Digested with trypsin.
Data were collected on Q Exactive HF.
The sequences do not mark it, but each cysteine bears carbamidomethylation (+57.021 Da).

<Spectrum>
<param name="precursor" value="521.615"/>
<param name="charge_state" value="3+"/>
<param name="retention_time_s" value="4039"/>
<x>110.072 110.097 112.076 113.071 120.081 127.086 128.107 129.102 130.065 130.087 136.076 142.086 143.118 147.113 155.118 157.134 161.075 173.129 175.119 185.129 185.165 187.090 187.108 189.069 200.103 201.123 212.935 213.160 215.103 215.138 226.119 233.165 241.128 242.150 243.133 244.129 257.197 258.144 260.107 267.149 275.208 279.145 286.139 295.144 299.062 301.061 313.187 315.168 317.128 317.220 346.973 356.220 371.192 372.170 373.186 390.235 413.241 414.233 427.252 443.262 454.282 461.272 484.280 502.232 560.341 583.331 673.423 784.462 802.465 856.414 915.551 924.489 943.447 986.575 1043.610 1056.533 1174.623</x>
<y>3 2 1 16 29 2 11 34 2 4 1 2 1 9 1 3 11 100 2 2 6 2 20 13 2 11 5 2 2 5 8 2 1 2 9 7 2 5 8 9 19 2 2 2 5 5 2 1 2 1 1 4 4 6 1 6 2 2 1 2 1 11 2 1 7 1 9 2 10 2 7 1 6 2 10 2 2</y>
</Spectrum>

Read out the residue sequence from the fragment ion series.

The 3+ precursor at m/z 521.615 corresponds to a neutral mass of 1561.823 Da.

For the y series, read from the C-terminus and start from water plus a proton (19.018):
y1 147.113: +128.095 = K
y2 275.208: +128.095 = K
y3 390.235: +115.027 = D
y4 461.272: +71.037 = A
y5 560.341: +99.069 = V
y6 673.423: +113.082 = L/I
y7 802.465: +129.042 = E
y8 915.551: +113.086 = L/I
y(n) 1043.610: +128.059 = a gap that could be Q, or A + G
MH+ minus the last y ion: 519.22 = residues not identified by this step

b ions: N-terminus first, starting mass one proton (1.007):
b2 201.123: +200.116 = a gap that could be L/I + S, or T + V
b3 258.144: +57.021 = G

Given the precursor mass, the b ion at 258.144 and the y ion at 1043.610 break bonds that are 262.08 apart: a gap that could be D + F, or M + M

Putting the steps together: <gap 200.116>G<gap 262.08><gap 128.059>LELVADKK. This is not a full sequence. Each L may be isoleucine.

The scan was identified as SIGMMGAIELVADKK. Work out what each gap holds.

200.116 Da is SI, whose residues add up to 200.116.
262.08 Da is MM, whose residues add up to 262.081.
128.059 Da is GA, whose residues add up to 128.059.
Peptide mass: 1561.821 Da (calculated).

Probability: 99%
Peak labels: y1-H2O 129.102 | y1-NH3 130.087 | y1 147.113 | int. AI-CO 157.134 | int. GM-CO 161.075 | a2 173.129 | int. AI 185.129 | int. LV-CO 185.165 | y3-NH3 2+ 187.108 | int. GM 189.069 | b2 201.123 | int. LV 213.160 | int. IE-CO 215.138 | int. GAI 242.150 | int. IE 243.133 | int. DK 244.129 | y2-H2O 257.197 | b3 258.144 | int. MGA 260.107 | y2 275.208 | int. VAD 286.139 | int. ADK 315.168 | int. IEL 356.220 | int. GAIE 371.192 | y3 390.235 | int. ELVA 413.241 | int. VADK 414.233 | int. AIEL 427.252 | y4-H2O 443.262 | y4 461.272 | y5 560.341 | y6 673.423 | y7-H2O 784.462 | y7 802.465 | y8 915.551 | y10 1043.610